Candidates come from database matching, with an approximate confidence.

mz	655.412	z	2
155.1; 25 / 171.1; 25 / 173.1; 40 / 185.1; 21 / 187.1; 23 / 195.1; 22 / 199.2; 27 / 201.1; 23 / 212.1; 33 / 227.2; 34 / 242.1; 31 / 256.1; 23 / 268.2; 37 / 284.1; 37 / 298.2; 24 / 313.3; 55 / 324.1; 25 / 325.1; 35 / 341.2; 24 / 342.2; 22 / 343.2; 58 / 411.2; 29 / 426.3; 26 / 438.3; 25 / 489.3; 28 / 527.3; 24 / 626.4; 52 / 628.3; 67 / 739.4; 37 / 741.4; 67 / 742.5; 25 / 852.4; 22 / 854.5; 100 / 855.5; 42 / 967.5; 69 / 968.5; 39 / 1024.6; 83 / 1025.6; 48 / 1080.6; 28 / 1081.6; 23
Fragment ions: {"y2 +SK(+8)": 242.1, "y3 +A": 313.3, "y4 +I": 426.3, "y5 +T": 527.3, "y6 +T": 628.3, "y7 +I": 741.4, "y8 +L": 854.5, "y9 +I": 967.5, "y10 +G": 1024.6, "b2 +AT": 173.1, "b4 +IG": 343.2, "b3-H2O": 268.2, "b4-H2O": 325.1, "b5-H2O": 438.3, "y1 or b2-H2O": 155.1, "y7 isotope": 742.5, "y8 isotope": 855.5, "y9 isotope": 968.5, "y10 isotope": 1025.6}
Assignment: ATIGILITTIASK(+8)
Conf.: 99%
PTMs: a heavy SILAC label on K13
Formula: C53[13C]6H108N12[15N]2O18
Calculated mass: 1308.8108 Da
From protein: Transportin-2 (TNPO2, O14787)
Location: 106-118
Observed mass: 1308.809 Da

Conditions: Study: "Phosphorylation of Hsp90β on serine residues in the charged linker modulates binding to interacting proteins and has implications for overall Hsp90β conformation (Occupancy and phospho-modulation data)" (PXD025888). The sample under study is from Homo sapiens. The peptides were measured on Orbitrap Fusion. MS2 resolution: low (0.5 m/z tolerance).